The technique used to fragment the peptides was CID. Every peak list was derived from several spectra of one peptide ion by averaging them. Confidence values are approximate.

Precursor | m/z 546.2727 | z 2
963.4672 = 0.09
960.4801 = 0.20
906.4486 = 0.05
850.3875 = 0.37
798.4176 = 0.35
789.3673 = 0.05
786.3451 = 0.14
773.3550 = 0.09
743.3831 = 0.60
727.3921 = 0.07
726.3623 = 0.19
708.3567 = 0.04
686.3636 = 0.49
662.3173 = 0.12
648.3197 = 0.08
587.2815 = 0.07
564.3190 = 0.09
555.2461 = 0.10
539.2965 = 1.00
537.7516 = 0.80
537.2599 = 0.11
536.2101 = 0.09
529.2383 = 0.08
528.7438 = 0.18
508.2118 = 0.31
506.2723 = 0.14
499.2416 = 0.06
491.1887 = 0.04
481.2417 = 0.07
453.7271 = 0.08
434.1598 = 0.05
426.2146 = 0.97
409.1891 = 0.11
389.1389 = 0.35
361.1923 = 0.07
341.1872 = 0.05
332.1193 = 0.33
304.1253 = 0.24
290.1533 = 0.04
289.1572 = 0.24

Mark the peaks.
| m/z | ion |
|---|---|
| 289.1572 | y2 |
| 332.1193 | b3-NH3 |
| 389.1389 | b4-NH3 |
| 409.1891 | y3-NH3 |
| 426.2146 | y3 |
| 453.7271 | y7^2 |
| 481.2417 | internal YGFL |
| 536.2101 | b5-NH3 |
| 537.2599 | p-H2O^2 |
| 537.7516 | p-NH3^2 |
| 539.2965 | y4 |
| 686.3636 | y5 |
| 726.3623 | y6-NH3 |
| 743.3831 | y6 |
| 786.3451 | b7-NH3 |
| 906.4486 | y7 |
| 963.4672 | y8 |

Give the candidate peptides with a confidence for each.
QGYGFLHNR [0.99]

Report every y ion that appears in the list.
y2, y3, y4, y5, y6, y7 and y8.

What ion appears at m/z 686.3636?
Ion y5 is the peak at m/z 686.3636: the last 5 residues (FLHNR), charge 1+.

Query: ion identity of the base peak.
The signal at m/z 539.2965 is annotated y4: the last 4 residues (LHNR), charge 1+.